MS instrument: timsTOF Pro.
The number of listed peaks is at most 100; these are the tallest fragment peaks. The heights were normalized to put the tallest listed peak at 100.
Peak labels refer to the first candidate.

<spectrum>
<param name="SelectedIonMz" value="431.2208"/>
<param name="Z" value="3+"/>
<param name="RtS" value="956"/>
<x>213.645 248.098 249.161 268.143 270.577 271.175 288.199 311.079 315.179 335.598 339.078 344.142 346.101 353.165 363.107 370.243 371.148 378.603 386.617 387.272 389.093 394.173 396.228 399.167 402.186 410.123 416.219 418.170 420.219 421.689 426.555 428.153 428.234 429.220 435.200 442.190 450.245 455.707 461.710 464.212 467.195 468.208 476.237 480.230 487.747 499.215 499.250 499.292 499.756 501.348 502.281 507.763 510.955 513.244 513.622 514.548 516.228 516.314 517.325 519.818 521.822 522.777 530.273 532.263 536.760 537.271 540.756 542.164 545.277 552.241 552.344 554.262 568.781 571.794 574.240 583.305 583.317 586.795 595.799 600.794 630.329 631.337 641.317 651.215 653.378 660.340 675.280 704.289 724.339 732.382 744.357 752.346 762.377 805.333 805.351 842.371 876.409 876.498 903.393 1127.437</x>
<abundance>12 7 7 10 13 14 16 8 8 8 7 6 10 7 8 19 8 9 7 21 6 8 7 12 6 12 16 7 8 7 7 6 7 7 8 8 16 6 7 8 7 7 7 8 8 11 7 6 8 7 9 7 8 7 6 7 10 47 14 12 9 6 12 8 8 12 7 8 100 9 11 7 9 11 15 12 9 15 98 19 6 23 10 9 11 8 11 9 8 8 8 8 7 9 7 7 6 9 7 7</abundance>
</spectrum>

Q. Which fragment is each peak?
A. {"271.175": "y_2-NH3", "288.199": "y_2", "344.142": "int(DEV)", "370.243": "y_3-NH3", "387.272": "y_3", "416.219": "b_4", "429.220": "int(TGRN)", "499.292": "y_4-NH3", "507.763": "y_8-H2O^2+", "513.244": "b_5-NH3", "516.314": "y_4", "530.273": "b_5", "536.760": "y_9-NH3^2+", "545.277": "y_9^2+", "586.795": "y_10-H2O^2+", "595.799": "y_10^2+", "631.337": "y_5", "744.357": "y_6-H2O", "762.377": "y_6", "876.409": "y_7"}

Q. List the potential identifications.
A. TTGRNMDEVLR [0.99]

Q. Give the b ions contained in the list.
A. b4 and b5.

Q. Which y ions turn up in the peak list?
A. y2, y3, y4, y5, y6, y7, y9 and y10.

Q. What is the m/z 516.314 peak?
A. m/z 516.314 = y_4; the last 4 residues (EVLR), charge 1+.